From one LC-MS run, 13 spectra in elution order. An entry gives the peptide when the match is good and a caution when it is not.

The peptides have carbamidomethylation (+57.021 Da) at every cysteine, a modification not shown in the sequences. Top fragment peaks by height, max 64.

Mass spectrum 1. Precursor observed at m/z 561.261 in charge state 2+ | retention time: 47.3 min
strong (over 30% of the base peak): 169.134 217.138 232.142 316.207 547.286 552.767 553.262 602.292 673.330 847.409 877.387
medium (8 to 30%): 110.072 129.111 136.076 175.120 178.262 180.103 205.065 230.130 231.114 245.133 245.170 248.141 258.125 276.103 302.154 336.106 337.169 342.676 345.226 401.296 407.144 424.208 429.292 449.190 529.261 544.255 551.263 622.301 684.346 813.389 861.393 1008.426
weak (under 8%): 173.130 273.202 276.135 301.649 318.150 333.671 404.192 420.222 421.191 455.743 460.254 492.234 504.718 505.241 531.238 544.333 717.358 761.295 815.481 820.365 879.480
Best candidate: LMGM[Oxidation]APTGN[Deamidated]GR
Match probability: 0.99
Next best: none
Elemental formula: C44H76N14O16S2
Bonds covered: 9 of 10
Source protein: Zn-dependent protease protein (tldD, Q2KBM5)
Taxon: Rhizobium etli
Peak identities: 175.12 -> y1 +R | 232.14 -> y2 +G | 404.19 -> y4 +GN[Deamidated] | 505.24 -> y5 +T | 602.29 -> y6 +P | 301.65 -> y6(2+) | 673.33 -> y7 +A | 337.17 -> y7(2+) | 820.37 -> y8 +M[Oxidation] | 877.39 -> y9 +G | 1008.43 -> y10 +M | 504.72 -> y10(2+) | 245.13 -> b2 +LM | 302.15 -> b3 +G | 449.19 -> b4 +M[Oxidation] | 813.39 -> y9-64 | 217.14 -> a2 | 529.26 -> precursor-64(2+) | 276.10 -> int GM[Oxidation]A | 336.11 -> int MGM[Oxidation] | 407.14 -> int MGM[Oxidation]A

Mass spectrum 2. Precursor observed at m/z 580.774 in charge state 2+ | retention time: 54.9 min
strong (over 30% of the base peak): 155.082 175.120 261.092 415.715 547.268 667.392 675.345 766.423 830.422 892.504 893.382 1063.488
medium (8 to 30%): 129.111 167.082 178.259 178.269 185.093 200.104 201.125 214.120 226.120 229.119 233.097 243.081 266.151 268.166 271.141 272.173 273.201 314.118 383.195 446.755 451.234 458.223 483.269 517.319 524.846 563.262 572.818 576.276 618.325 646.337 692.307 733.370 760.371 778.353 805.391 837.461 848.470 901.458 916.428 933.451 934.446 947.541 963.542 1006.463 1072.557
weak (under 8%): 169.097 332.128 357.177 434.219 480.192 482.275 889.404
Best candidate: PGIDCSNIER
Match probability: 0.99
Next best: none
Elemental formula: C46H77N15O18S
Bonds covered: 6 of 9
Source protein: 2-isopropylmalate synthase (leuA2, Q2K5Q2)
Taxon: Rhizobium etli
Peak identities: 175.12 -> y1 +R | 618.33 -> y5 | 778.35 -> y6 +C | 893.38 -> y7 +D | 1006.46 -> y8 +I | 1063.49 -> y9 +G | 155.08 -> b2 +PG | 268.17 -> b3 +I | 383.20 -> b4 +D

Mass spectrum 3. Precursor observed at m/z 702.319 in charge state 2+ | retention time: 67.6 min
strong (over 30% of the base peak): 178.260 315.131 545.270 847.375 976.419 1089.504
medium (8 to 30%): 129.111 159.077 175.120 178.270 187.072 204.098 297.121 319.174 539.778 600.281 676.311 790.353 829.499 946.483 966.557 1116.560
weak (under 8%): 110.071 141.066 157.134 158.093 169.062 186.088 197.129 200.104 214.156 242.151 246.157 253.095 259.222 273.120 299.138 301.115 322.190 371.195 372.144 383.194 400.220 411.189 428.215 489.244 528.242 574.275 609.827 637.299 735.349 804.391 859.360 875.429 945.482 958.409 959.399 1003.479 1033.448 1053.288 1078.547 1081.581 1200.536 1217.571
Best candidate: N[Deamidated]AQIEGNMPEGSR
Match probability: 0.98
Next best: none
Elemental formula: C55H90N18O23S
Bonds covered: 9 of 12
Source protein: Orotate phosphoribosyltransferase (pyrE, Q2KCZ1)
Taxon: Rhizobium etli
Peak identities: 175.12 -> y1 +R | 319.17 -> y3 +GS | 545.27 -> y5 +PE | 676.31 -> y6 +M | 790.35 -> y7 +N | 847.38 -> y8 +G | 976.42 -> y9 +E | 1089.50 -> y10 +I | 1217.57 -> y11 +Q | 187.07 -> b2 +N[Deamidated]A | 315.13 -> b3 +Q | 428.22 -> b4 +I | 859.36 -> b8 | 158.09 -> y1-17 | 528.24 -> y5-17 | 958.41 -> y9-18 | 959.40 -> y9-17 | 1200.54 -> y11-17 | 600.28 -> y11-18(2+) | 169.06 -> b2-18 | 297.12 -> b3-18 | 411.19 -> b4-17 | 159.08 -> a2 | 400.22 -> a4 | 200.10 -> int AQ | 214.16 -> int QI-28 | 242.15 -> int QI | 301.12 -> int EGN | 371.20 -> int QIE

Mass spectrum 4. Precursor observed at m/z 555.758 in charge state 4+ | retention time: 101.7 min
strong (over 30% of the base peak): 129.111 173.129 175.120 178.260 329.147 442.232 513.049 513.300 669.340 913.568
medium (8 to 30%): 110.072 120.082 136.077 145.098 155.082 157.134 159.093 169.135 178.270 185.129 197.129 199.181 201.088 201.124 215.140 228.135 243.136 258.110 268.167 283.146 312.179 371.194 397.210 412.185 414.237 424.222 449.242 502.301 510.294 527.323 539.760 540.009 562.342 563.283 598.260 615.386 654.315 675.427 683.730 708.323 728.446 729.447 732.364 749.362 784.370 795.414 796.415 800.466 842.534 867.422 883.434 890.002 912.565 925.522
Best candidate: PGAADLVDHGM[Oxidation]DYLWNHHR
Match probability: 0.99
Next best: none
Elemental formula: C97H138N30O29S
Bonds covered: 9 of 18
Source protein: Hypothetical conserved protein (RHE_CH02902, Q2K666)
Taxon: Rhizobium etli
Peak identities: 175.12 -> y1 +R | 312.18 -> y2 +H | 449.24 -> y3 +H | 563.28 -> y4 +N | 749.36 -> y5 +W | 708.32 -> y18(3+) | 155.08 -> b2 +PG | 412.19 -> b5 +AAD | 598.26 -> b12(2+) | 539.76 -> precursor-64(4+) | 110.07 -> immonium H | 136.08 -> immonium Y | 159.09 -> immonium W | 540.01 -> precursor-64(4+) isotope

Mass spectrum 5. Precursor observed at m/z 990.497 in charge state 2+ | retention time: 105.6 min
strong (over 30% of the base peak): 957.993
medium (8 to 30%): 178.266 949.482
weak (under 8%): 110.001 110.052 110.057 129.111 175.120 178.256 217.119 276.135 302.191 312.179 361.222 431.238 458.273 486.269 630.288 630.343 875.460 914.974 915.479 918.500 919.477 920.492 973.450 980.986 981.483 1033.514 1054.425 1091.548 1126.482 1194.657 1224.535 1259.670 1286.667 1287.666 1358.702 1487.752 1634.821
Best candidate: RISEMGGLAEQM[Oxidation]VAESVR at M+1
Match probability: 0.40
Next best: RISEM[Oxidation]GGLAEQMVAESVR at M+1 (prob. 0.15)
Localization is not certain.
Peak identities (best match): 175.12 -> y1 +R | 361.22 -> y3 +SV | 486.27 -> b4 | 915.48 -> b9 | 129.11 -> a1 | 458.27 -> a4 | 957.99 -> precursor-64(2+) | 980.99 -> precursor-18(2+) | 981.48 -> precursor-17(2+)

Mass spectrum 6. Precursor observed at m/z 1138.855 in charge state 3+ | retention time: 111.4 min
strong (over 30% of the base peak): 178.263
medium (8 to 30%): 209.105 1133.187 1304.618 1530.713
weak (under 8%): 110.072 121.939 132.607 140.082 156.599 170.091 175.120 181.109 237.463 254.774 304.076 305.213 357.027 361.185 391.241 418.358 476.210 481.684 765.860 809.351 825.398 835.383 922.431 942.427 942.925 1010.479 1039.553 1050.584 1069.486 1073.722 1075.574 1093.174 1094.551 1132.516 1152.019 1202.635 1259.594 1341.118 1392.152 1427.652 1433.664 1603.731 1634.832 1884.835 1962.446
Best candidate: HATGHETYLTFSGQSEHPEPGEVIFADDEGR at M+1
Match probability: 0.80
Next best: HATGHETYLTFSGQ[Deamidated]SEHPEPGEVIFADDEGR (prob. 0.10)
Deamidation and a 13C precursor both add about 1 Da.
Source protein: Hypothetical conserved protein (RHE_CH02944, Q2K625)
Taxon: Rhizobium etli
Peak identities (best match): 175.12 -> y1 +R | 361.19 -> y3 +EG | 476.21 -> y4 +D | 809.35 -> y7 +FAD | 922.43 -> y8 +I | 1304.62 -> y12 | 1433.66 -> y13 +E | 1152.02 -> y21(2+) | 209.11 -> b2 +HA | 1010.48 -> b9 | 1530.71 -> b14 | 765.86 -> b14(2+) | 942.43 -> b17(2+) +SEH | 1132.52 -> b21(2+) | 825.40 -> y15-18(2+) | 1069.49 -> y20-18(2+) | 181.11 -> a2 | 110.07 -> immonium H | 942.93 -> b17(2+) isotope

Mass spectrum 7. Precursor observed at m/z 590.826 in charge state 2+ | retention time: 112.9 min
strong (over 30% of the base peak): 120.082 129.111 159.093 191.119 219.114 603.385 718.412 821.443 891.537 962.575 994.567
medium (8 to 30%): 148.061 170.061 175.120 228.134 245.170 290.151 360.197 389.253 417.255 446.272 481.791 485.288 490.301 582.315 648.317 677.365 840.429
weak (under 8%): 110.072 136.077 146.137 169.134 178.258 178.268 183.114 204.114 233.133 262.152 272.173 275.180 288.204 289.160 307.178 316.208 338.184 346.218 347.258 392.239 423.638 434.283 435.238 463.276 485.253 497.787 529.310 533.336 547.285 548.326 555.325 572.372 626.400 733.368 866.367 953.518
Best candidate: GAVIYQ[Deamidated]IYPR
Match probability: 0.80
Next best: none
Peak identities: 175.12 -> y1 +R | 272.17 -> y2 +P | 435.24 -> y3 +Y | 548.33 -> y4 +I | 677.37 -> y5 +Q[Deamidated] | 840.43 -> y6 +Y | 953.52 -> y7 +I | 228.13 -> b3 +GAV | 582.32 -> precursor-17(2+) | 136.08 -> immonium Y

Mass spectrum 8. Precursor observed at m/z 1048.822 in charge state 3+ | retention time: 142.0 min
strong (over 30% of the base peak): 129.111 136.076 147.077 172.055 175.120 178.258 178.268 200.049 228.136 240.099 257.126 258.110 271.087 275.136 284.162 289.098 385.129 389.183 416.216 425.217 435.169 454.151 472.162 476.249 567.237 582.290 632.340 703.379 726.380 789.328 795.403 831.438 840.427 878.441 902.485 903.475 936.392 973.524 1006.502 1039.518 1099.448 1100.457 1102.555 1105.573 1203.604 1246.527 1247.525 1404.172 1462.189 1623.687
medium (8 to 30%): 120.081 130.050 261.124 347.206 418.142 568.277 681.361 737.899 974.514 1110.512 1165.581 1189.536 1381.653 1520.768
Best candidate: STINPGGVNPDLQQVPGCTAGTGSLSEACQQ at M+1
Match probability: 0.90
Next best: none
Elemental formula: C127H207N39O50S2
Bonds covered: 8 of 30
Source protein: Uncharacterized protein (RHE_CH00499, Q2KCW6)
Taxon: Rhizobium etli
Peak identities: 147.08 -> y1 +Q | 275.14 -> y2 +Q | 435.17 -> y3 +C | 1623.69 -> y16 | 416.22 -> b4 | 726.38 -> b8 | 840.43 -> b9 +N | 1165.58 -> b12 +PDL | 1520.77 -> b15 +QQV | 130.05 -> y1-17 | 257.13 -> y2-18 | 258.11 -> y2-17 | 418.14 -> y3-17 | 284.16 -> b3-18

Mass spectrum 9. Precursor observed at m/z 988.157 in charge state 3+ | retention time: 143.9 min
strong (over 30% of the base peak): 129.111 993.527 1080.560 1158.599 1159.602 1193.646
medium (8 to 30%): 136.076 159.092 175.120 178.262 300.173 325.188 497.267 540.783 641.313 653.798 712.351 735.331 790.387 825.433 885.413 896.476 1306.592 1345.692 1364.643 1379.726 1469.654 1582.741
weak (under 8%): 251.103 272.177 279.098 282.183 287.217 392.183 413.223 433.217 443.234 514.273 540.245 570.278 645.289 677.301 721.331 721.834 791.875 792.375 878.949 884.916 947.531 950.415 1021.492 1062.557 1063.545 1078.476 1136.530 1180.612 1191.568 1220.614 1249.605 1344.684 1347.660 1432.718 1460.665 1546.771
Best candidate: GPQEQHLCQLDYIWLSPALAAHNSGR at M+1
Match probability: 0.99
Next best: none
Elemental formula: C130H197N39O39S
Bonds covered: 19 of 25
Source protein: Endonuclease/exonuclease/phosphatase family protein (RHE_CH02722, Q2K6P4)
Taxon: Rhizobium etli
Peak identities: 175.12 -> y1 +R | 433.22 -> y4 +NSG | 570.28 -> y5 +H | 641.31 -> y6 +A | 712.35 -> y7 +A | 825.43 -> y8 +L | 413.22 -> y8(2+) | 896.48 -> y9 +A | 993.53 -> y10 +P | 497.27 -> y10(2+) | 1080.56 -> y11 +S | 540.78 -> y11(2+) | 1193.65 -> y12 +L | 1379.73 -> y13 +W | 540.25 -> b5 | 677.30 -> b6 +H | 790.39 -> b7 +L | 950.42 -> b8 +C | 1078.48 -> b9 +Q | 1191.57 -> b10 +L | 1306.59 -> b11 +D | 653.80 -> b11(2+) | 1469.65 -> b12 +Y | 735.33 -> b12(2+) | 1582.74 -> b13 +I | 791.88 -> b13(2+) | 884.92 -> b14(2+) +W | 1062.56 -> y11-18 | 645.29 -> b11-17(2+) | 251.10 -> int DY-28 | 272.18 -> int IW-28 | 279.10 -> int DY | 282.18 -> int PAL | 300.17 -> int IW | 392.18 -> int LDY | 136.08 -> immonium Y | 159.09 -> immonium W | 792.38 -> b13(2+) isotope | 885.41 -> b14(2+) isotope

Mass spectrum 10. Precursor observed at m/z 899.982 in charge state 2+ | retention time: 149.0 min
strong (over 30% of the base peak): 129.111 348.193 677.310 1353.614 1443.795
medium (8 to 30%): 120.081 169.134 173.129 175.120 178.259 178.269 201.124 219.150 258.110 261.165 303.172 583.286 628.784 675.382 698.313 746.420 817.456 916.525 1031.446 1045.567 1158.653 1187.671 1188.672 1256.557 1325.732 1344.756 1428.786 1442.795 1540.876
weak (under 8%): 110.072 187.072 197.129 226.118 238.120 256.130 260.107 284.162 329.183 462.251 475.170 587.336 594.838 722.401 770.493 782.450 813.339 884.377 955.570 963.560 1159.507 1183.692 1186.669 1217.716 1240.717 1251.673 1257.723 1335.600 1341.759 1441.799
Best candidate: ADAVPSAPQSILMQTIR at M+1
Match probability: 0.60
Next best: none
Peak identities: 175.12 -> y1 +R | 1186.67 -> y10 | 1257.72 -> y11 +A | 1344.76 -> y12 +S | 1441.80 -> y13 +P | 1540.88 -> y14 +V | 187.07 -> b2 +AD | 258.11 -> b3 +A | 1187.67 -> y10 isotope | 1442.80 -> y13 isotope

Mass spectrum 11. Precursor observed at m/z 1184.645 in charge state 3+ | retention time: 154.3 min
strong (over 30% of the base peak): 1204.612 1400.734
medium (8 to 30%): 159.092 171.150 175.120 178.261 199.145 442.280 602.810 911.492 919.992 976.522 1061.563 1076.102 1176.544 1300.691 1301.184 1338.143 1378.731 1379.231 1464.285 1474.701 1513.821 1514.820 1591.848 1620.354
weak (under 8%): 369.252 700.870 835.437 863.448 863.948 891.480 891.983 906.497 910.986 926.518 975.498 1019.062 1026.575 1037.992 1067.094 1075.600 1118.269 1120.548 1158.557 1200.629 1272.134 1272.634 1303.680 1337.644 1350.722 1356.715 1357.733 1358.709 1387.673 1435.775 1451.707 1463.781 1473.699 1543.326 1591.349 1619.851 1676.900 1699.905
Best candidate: VVLGPGTGLGVGGLVHAQHTWIPVPGEGGHIDLGPR at M+2
Match probability: 0.65
Next best: VVLGPGTGLGVGGLVHAQ[Deamidated]HTWIPVPGEGGHIDLGPR at M+1 (prob. 0.25)
Deamidation and a 13C precursor both add about 1 Da.
Source protein: Glucokinase (glk, Q2KDT9)
Taxon: Rhizobium etli
Peak identities (best match): 175.12 -> y1 +R | 442.28 -> y4 +LGP | 1204.61 -> y12 | 602.81 -> y12(2+) | 1303.68 -> y13 +V | 1400.73 -> y14 +P | 700.87 -> y14(2+) | 1513.82 -> y15 +I | 1699.91 -> y16 +W | 1300.69 -> y25(2+) | 1378.73 -> y27(2+) +GV | 1463.78 -> y29(2+) +GL | 1591.35 -> y32(2+) +PGT | 1619.85 -> y33(2+) +G | 199.15 -> b2 +VV | 369.25 -> b4 +LG | 1019.06 -> b21(2+) | 1075.60 -> b22(2+) +I | 1067.09 -> b22-17(2+) | 171.15 -> a2 | 159.09 -> immonium W | 1076.10 -> b22(2+) isotope | 1301.18 -> y25(2+) isotope | 1379.23 -> y27(2+) isotope | 1464.29 -> y29(2+) isotope | 1514.82 -> y15 isotope | 1591.85 -> y32(2+) isotope | 1620.35 -> y33(2+) isotope

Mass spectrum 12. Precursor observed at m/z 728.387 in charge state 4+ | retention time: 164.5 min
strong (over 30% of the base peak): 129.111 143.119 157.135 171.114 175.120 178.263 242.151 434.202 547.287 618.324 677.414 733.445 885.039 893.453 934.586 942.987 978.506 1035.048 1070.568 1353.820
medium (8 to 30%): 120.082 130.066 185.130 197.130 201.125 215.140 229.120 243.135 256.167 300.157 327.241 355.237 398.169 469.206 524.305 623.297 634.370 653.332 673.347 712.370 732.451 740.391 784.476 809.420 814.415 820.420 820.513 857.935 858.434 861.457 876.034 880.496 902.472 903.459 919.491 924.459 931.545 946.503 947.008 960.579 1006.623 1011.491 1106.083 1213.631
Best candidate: VAALEGGTAALAVASGHAAQMIVFHTIM[Oxidation]R at M+1
Match probability: 0.99
Next best: none
Elemental formula: C127H209N37O37S2
Bonds covered: 16 of 28
Source protein: Probable O-acetylhomoserine sulfhydrylase protein (RHE_CH01577, Q2K9V7)
Taxon: Rhizobium etli
Peak identities: 175.12 -> y1 +R | 673.35 -> y5 | 820.42 -> y6 +F | 919.49 -> y7 +V | 814.42 -> y14(2+) | 857.94 -> y15(2+) +S | 893.45 -> y16(2+) +A | 942.99 -> y17(2+) +V | 978.51 -> y18(2+) +A | 1035.05 -> y19(2+) +L | 1070.57 -> y20(2+) +A | 1106.08 -> y21(2+) +A | 1213.63 -> y24(2+) +GGT | 809.42 -> y24(3+) | 171.11 -> b2 +VA | 242.15 -> b3 +A | 355.24 -> b4 +L | 861.46 -> y16-64(2+) | 946.50 -> y18-64(2+) | 143.12 -> a2 | 327.24 -> a4 | 256.17 -> int AAL | 300.16 -> int LEG | 120.08 -> immonium F | 858.43 -> y15(2+) isotope | 947.01 -> y18-64(2+) isotope

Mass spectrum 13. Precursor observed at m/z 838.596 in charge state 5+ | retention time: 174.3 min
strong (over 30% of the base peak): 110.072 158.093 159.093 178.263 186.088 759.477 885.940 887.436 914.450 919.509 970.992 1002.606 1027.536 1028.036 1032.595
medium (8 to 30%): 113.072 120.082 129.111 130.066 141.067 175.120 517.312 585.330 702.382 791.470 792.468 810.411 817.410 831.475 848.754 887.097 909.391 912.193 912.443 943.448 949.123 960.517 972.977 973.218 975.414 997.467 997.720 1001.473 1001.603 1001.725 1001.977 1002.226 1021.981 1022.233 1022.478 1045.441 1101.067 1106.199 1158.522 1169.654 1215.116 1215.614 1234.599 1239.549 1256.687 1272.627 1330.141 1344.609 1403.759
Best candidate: NAN[Deamidated]GWTIDHGYIWDDGGNFLLGHDDFSHLCGTSLIIR at M+1
Match probability: 0.85
Next best: none
Elemental formula: C187H267N51O58S
Bonds covered: 18 of 36
Source protein: Galactosyltransferase protein (pssJ, Q2K5A4)
Taxon: Rhizobium etli
Peak identities: 175.12 -> y1 +R | 759.48 -> y7 | 919.51 -> y8 +C | 1032.60 -> y9 +L | 1169.65 -> y10 +H | 585.33 -> y10(2+) | 1256.69 -> y11 +S | 1403.76 -> y12 +F | 702.38 -> y12(2+) | 817.41 -> y14(2+) +DD | 885.94 -> y15(2+) +H | 914.45 -> y16(2+) +G | 970.99 -> y17(2+) +L | 1027.54 -> y18(2+) +L | 1101.07 -> y19(2+) +F | 1215.12 -> y22(2+) +GGN | 810.41 -> y22(3+) | 1272.63 -> y23(2+) +D | 848.75 -> y23(3+) | 1330.14 -> y24(2+) +D | 887.10 -> y24(3+) | 949.12 -> y25(3+) +W | 186.09 -> b2 +NA | 158.09 -> a2 | 110.07 -> immonium H | 120.08 -> immonium F | 159.09 -> immonium W | 887.44 -> y24(3+) isotope | 1028.04 -> y18(2+) isotope | 1215.61 -> y22(2+) isotope

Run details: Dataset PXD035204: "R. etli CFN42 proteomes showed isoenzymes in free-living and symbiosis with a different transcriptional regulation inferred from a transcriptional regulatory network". Sample source (organism): Rhizobium etli CFN 42. Cells lysed in urea/CHAPS, reduced, alkylated with IAA, ethanol-precipitated, lysines chemically acetylated, trypsin-digested, SDC removed; nano-LC-MS/MS on Orbitrap, MaxQuant label-free identification. Recorded for this sample: strain: CFN42; material: bacteroids from root nodules; setting: symbiosis with Phaseolus vulgaris; time: 18 days post-inoculation. The protein sample was treated with trypsin for digestion. Which instrument and fragmentation? LTQ and HCD.